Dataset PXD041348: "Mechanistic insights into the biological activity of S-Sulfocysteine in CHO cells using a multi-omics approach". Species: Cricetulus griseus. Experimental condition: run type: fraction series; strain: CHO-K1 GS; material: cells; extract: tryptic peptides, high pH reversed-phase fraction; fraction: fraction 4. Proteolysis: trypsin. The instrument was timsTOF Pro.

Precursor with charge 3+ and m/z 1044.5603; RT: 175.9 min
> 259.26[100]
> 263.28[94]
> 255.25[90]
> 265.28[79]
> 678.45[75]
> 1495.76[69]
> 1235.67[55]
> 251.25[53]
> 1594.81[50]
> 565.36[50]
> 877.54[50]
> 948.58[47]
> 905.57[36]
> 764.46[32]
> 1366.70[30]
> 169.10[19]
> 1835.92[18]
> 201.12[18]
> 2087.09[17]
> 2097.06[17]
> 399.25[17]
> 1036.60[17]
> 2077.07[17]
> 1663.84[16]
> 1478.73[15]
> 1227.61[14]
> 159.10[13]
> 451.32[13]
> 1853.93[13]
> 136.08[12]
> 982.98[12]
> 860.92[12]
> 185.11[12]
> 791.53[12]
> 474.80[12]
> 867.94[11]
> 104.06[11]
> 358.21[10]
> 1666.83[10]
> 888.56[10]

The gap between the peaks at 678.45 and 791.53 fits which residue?
The interval measures 113.08 and matches leucine or isoleucine (L/I), residue mass 113.08.

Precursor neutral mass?
3130.659 Da, where the mass equals 3 times (m/z − 1.00728).

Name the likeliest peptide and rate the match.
{"(tmtpro)-LFAQLAGDDMEVSATELMNILNK(tmtpro)": "confident, 99%"}

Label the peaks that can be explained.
{"104.06": "immonium M", "451.32": "y1", "565.36": "b2", "678.45": "y3", "764.46": "b4", "791.53": "y4", "877.54": "b5", "888.56": "y5-17", "905.57": "y5", "948.58": "b6", "1036.60": "y6", "1235.67": "b9", "1366.70": "b10", "1478.73": "b11-17", "1495.76": "b11", "1594.81": "b12", "1663.84": "b13-18", "1835.92": "b15-18", "1853.93": "b15"}

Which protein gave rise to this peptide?
Calpain, small subunit 1 (A0A8C2MLT8), residues 109 to 131 (other genes whose proteins hold it: 2).